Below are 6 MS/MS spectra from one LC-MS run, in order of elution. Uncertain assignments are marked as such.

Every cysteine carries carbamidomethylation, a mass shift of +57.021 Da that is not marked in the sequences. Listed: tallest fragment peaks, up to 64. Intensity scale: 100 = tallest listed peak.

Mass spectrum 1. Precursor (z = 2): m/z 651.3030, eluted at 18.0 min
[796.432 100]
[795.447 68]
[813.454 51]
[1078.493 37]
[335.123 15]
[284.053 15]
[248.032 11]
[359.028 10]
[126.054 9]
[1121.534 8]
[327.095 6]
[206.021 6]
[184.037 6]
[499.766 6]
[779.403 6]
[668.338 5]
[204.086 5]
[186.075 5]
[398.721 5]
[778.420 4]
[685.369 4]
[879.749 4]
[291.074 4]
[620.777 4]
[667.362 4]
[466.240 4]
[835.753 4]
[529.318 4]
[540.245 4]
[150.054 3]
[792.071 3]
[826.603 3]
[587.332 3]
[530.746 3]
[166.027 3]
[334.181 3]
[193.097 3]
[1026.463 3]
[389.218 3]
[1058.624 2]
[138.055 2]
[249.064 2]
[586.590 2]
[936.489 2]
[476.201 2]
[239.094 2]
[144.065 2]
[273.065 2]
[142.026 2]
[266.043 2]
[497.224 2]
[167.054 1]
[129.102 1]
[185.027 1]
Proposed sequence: not identified

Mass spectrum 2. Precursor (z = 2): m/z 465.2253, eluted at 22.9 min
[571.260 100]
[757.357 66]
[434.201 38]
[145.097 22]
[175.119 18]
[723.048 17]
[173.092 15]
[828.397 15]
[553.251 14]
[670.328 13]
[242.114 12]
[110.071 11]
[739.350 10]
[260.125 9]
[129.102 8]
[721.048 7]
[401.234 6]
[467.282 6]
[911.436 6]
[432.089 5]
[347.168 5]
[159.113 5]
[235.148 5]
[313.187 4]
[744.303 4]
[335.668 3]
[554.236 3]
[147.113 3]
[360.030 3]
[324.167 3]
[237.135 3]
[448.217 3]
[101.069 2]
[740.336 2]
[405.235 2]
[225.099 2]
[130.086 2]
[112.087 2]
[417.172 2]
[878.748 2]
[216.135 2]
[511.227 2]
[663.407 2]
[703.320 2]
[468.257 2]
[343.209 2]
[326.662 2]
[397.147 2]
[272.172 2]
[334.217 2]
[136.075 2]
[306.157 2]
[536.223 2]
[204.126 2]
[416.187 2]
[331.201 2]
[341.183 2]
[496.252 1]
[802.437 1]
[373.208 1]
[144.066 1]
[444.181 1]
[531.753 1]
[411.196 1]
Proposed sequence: no reliable match

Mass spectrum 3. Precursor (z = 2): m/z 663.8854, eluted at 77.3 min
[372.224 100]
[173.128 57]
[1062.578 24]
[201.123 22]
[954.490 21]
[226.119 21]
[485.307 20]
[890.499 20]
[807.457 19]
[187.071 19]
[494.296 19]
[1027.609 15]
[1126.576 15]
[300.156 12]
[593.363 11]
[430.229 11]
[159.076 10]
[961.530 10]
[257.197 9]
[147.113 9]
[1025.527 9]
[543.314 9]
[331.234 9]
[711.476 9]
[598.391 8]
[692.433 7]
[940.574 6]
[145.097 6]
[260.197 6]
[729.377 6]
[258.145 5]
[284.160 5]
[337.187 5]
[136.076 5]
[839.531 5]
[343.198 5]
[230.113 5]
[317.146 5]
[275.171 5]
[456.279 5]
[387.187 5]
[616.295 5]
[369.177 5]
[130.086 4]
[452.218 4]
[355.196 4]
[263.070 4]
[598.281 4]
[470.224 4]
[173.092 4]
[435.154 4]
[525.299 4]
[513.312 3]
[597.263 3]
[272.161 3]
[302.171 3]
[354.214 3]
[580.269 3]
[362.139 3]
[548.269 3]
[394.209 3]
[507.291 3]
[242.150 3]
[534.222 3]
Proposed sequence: not identified

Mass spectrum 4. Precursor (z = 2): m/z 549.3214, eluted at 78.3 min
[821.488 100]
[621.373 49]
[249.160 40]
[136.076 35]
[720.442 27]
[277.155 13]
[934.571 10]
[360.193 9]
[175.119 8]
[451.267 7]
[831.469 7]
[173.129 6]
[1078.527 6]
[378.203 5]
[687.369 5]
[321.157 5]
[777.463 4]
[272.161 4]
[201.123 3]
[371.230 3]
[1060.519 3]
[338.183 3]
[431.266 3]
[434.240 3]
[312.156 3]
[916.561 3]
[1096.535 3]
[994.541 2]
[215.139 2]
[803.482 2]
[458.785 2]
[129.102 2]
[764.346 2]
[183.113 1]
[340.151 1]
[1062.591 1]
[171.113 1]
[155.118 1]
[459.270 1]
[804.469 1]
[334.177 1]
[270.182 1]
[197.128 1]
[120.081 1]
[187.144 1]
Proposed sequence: no peptide assigned

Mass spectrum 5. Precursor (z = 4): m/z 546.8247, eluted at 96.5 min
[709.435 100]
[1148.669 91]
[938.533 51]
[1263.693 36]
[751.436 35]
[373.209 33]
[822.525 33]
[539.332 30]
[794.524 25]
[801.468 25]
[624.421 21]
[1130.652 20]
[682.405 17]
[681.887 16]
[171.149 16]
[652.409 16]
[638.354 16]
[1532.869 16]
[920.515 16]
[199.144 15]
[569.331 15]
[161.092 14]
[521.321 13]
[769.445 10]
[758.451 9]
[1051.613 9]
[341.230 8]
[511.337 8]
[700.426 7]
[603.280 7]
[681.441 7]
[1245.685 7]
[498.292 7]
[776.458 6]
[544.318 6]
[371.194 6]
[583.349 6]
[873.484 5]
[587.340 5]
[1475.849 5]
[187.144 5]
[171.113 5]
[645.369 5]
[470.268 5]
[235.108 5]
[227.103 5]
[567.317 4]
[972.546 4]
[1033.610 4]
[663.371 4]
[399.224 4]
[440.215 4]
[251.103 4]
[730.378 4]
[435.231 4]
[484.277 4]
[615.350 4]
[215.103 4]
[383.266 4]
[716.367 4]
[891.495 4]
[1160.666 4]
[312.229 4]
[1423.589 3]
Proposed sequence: no confident match

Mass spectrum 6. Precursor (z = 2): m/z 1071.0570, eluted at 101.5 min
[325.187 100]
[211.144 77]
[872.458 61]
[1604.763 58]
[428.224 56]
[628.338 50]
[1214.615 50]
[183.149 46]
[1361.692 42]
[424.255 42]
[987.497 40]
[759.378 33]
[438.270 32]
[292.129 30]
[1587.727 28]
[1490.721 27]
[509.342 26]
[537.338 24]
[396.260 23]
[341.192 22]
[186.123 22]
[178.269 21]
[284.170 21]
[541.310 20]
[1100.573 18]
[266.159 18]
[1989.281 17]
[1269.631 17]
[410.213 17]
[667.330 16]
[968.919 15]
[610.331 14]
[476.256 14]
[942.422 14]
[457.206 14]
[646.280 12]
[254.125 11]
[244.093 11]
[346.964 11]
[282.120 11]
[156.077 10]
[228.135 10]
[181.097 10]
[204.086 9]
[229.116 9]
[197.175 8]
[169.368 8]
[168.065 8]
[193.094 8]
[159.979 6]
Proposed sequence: IPMNVNE[Methyl]SK[Methyl]IDLMSISGHK (moderate)
Assigned peaks: a2 = 183.149 | b2 = 211.144 | y2-18 = 266.159 | int(SGH) = 282.120 | y2 = 284.170 | y3 = 341.192 | y4-18 = 410.213 | y4 = 428.224 | y5 = 541.310 | y6-18 = 610.331 | y6 = 628.338 | y7 = 759.378 | y8 = 872.458 | y9 = 987.497 | y10 = 1100.573 | b11 = 1269.631

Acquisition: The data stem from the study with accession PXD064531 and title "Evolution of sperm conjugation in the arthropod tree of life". The sample: organism: Lepyronia quadrangularis; material: spermatostyles (pooled from several males); extract: SDS-PAGE gel slice, in-gel tryptic digest; fraction: gel slice 3. Digestion of the proteins employed trypsin. Measurements were performed with Orbitrap Fusion Lumos as the instrument.